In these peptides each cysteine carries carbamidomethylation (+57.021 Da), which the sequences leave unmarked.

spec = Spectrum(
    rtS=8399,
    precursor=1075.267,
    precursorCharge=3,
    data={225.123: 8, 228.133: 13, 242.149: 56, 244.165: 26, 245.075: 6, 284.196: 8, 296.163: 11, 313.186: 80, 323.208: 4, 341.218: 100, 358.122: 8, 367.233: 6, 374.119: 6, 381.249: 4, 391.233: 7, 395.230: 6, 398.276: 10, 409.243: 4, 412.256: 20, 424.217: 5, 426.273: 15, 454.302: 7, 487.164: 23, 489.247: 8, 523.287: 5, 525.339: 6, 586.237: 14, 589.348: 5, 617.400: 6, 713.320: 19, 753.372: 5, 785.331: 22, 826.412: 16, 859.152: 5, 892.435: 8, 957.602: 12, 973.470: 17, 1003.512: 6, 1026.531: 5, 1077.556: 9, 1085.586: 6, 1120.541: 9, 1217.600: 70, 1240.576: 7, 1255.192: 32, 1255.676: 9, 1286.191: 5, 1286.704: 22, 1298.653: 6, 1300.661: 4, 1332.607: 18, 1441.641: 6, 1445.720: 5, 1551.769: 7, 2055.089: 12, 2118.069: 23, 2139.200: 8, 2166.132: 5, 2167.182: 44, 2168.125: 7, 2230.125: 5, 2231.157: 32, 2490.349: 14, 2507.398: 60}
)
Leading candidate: LQAIVQPPTINTETQTM(+15.99)VERPPPVILPPK (prob. 90%)
Chemical formula: C145H243N37O43S
Calculated monoisotopic mass: 3222.7686 Da
Cleavages seen: 10 of 28
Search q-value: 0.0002
Source protein: SH3_10 domain-containing protein (A0A5K4F489)
Residues whose order the peaks leave open: L1-Q2, P7-R20, P21-V24, P28-K29
Annotation:
341.218	y3
313.186	b3
242.149	b2
244.165	y2
412.256	QAIV internal
426.273	b4
957.602	y9
296.163	b3-NH3
398.276	a4
225.123	b2-NH3
284.196	y5++
391.233	PPPV internal
454.302	y4
617.400	PPPVIL internal
525.339	b5
1286.191	y23++
424.217	QPPT internal
523.287	PPTIN internal
323.208	y3-H2O
409.243	b4-NH3

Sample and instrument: Sampled organism(s): Schistosoma mansoni. Sample details: material: male posterior third (back end); time: adult, 45 days after mouse infection; sex: male. Enzyme used for proteolysis: trypsin.